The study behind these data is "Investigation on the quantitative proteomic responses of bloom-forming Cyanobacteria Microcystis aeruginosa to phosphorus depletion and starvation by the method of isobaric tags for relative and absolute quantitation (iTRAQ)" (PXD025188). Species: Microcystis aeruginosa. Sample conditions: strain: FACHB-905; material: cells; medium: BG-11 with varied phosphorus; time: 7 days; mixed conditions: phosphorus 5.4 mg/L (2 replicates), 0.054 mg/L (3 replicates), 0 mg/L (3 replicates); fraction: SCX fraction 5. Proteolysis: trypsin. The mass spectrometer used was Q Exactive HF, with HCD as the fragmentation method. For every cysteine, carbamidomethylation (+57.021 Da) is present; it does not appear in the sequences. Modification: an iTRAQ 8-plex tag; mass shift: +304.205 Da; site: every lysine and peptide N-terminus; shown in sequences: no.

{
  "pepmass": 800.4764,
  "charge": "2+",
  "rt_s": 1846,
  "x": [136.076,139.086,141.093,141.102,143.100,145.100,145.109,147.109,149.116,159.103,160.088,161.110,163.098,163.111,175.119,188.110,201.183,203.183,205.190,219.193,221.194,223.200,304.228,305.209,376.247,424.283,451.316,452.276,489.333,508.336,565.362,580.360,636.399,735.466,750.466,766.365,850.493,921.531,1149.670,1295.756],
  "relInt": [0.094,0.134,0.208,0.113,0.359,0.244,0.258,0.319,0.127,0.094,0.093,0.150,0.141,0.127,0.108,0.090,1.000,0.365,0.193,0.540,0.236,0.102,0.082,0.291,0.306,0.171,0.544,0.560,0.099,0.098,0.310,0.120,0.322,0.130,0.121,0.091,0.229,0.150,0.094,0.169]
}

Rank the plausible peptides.
FLAVDAVEK - 0.99

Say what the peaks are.
452.28 b(1)+, 451.32 y(1)+, 636.40 b(3)+, 565.36 b(2)+, 305.21 cleaved tag, 850.49 b(5)+, 424.28 a(1)+, 921.53 b(6)+, 735.47 b(4)+, 750.47 y(4)+, 580.36 y(2)+

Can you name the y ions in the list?
y1, y2 and y4.

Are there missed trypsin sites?
It has none.

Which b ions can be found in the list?
b1, b2, b3, b4, b5 and b6.

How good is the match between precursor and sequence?
The error is -6.9 ppm, given a calculated m/z of 800.4819.